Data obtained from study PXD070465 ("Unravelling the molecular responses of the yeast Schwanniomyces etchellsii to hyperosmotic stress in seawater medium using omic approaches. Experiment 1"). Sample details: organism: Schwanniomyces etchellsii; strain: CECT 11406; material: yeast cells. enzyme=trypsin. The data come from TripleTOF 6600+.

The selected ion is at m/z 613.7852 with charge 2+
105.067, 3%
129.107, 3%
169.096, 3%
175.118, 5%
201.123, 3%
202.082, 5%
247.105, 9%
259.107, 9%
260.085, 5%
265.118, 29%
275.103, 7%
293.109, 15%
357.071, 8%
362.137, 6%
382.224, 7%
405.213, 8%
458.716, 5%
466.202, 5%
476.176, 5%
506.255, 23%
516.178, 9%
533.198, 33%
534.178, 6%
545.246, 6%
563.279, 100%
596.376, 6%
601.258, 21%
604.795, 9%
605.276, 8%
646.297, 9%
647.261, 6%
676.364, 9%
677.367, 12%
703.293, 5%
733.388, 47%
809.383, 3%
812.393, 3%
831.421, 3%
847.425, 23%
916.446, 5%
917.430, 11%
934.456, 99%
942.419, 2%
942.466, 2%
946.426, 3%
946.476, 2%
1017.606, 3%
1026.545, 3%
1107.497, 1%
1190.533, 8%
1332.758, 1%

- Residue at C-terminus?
  Arginine [R].

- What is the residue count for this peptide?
  The peptide is 11 residues long.

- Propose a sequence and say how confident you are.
  1) EYSNGLGTTER: 99%

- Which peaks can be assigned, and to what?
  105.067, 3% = unassigned
129.107, 3% = unassigned
169.096, 3% = unassigned
175.118, 5% = y1
201.123, 3% = unassigned
202.082, 5% = internal-SN
247.105, 9% = unassigned
259.107, 9% = unassigned
260.085, 5% = unassigned
265.118, 29% = a2
275.103, 7% = b2-H2O
293.109, 15% = b2
357.071, 8% = unassigned
362.137, 6% = b3-H2O
382.224, 7% = unassigned
405.213, 8% = y3
458.716, 5% = unassigned
466.202, 5% = unassigned
476.176, 5% = b4-H2O
506.255, 23% = y4
516.178, 9% = unassigned
533.198, 33% = b5-H2O
534.178, 6% = b5-NH3
545.246, 6% = unassigned
563.279, 100% = y5
596.376, 6% = unassigned
601.258, 21% = unassigned
604.795, 9% = unassigned
605.276, 8% = p-NH3 2+
646.297, 9% = unassigned
647.261, 6% = b6-NH3
676.364, 9% = y6
677.367, 12% = unassigned
703.293, 5% = b7-H2O
733.388, 47% = y7
809.383, 3% = unassigned
812.393, 3% = unassigned
831.421, 3% = unassigned
847.425, 23% = y8
916.446, 5% = y9-H2O
917.430, 11% = y9-NH3
934.456, 99% = y9
942.419, 2% = unassigned
942.466, 2% = unassigned
946.426, 3% = unassigned
946.476, 2% = unassigned
1017.606, 3% = unassigned
1026.545, 3% = unassigned
1107.497, 1% = unassigned
1190.533, 8% = unassigned
1332.758, 1% = unassigned